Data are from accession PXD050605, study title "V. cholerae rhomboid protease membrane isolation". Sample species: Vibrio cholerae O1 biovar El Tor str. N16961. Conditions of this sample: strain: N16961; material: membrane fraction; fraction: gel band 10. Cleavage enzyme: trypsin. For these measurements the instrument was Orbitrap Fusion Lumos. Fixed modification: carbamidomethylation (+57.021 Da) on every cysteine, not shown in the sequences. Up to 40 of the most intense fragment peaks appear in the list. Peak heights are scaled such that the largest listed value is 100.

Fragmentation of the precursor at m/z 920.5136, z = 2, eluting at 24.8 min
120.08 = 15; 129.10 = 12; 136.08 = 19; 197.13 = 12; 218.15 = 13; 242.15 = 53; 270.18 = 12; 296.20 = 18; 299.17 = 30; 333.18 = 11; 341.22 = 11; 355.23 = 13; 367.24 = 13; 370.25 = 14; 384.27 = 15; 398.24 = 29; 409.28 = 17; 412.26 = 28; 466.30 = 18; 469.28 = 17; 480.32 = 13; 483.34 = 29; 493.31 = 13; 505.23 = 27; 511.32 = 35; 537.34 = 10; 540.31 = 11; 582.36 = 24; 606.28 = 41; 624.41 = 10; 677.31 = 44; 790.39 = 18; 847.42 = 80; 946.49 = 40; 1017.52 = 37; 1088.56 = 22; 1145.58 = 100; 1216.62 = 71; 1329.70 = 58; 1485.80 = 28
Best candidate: GALLGVLAGAAVGLATGDDAK
Confidence: 99%
Explained intensity: 75%; From protein: Lipoprotein, putative (VC_1195, Q9KSR1); Protein positions: 39-59; Residues whose order the peaks leave open: G1-L3, G17-D18, A20-K21
What each peak is: y1-H2O 129.10; y2 218.15; b3 242.15; internal-LGV 270.18; internal-GAAV 299.17; y3 333.18; internal-GVLA 341.22; b4 355.23; b5 412.26; b6-H2O 493.31; y5 505.23; b6 511.32; y6 606.28; b7 624.41; y7 677.31; y8 790.39; y9 847.42; y10 946.49; y11 1017.52; y12 1088.56; y13 1145.58; y14 1216.62; y15 1329.70; y17 1485.80